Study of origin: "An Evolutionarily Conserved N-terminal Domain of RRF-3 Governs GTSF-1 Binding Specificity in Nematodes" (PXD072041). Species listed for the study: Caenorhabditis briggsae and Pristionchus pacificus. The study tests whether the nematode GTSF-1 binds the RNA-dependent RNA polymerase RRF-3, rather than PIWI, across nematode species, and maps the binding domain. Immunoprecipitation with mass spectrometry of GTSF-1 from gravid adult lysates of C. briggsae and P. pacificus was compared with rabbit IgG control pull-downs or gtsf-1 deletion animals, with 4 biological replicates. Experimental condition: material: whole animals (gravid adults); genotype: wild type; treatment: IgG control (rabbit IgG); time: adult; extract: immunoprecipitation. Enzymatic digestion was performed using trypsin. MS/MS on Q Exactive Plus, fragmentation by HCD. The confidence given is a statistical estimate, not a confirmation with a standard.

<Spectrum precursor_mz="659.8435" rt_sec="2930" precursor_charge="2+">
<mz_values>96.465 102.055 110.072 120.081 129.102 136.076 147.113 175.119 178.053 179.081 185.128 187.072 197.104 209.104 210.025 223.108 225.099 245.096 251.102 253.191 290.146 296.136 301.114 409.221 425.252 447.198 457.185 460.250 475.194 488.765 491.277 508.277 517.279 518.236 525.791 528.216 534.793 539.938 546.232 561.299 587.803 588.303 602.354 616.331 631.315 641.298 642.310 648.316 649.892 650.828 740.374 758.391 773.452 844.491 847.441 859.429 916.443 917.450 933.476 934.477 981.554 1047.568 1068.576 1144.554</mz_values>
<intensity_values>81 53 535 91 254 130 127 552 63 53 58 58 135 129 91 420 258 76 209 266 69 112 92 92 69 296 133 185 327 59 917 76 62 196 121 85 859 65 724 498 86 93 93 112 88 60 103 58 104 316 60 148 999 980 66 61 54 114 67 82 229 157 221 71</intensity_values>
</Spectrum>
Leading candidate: SYSHALVTGIDR (99%)
Modifications: none; Matched intensity: 79%; Backbone bonds with an ion: 10 of 11; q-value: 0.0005
Peak identities:
| m/z | ion |
|---|---|
| 110.072 | Imm-H |
| 136.076 | Imm-Y |
| 175.119 | y1 |
| 185.128 | internal-AL |
| 197.104 | internal-SH-28 |
| 209.104 | internal-HA |
| 223.108 | a2 |
| 225.099 | internal-SH |
| 251.102 | b2 |
| 290.146 | y2 |
| 296.136 | internal-SHA |
| 409.221 | internal-SHAL |
| 447.198 | a4 |
| 457.185 | b4-18 |
| 460.250 | y4 |
| 475.194 | b4 |
| 491.277 | y9^2 |
| 518.236 | a5 |
| 525.791 | y10-18^2 |
| 528.216 | b5-18 |
| 534.793 | y10^2 |
| 546.232 | b5 |
| 561.299 | y5 |
| 616.331 | y11^2 |
| 641.298 | b6-18 |
| 650.828 | precursor-18^2 |
| 740.374 | b7-18 |
| 758.391 | b7 |
| 773.452 | y7 |
| 844.491 | y8 |
| 859.429 | b8 |
| 916.443 | b9 |
| 981.554 | y9 |
| 1068.576 | y10 |
| 1144.554 | b11 |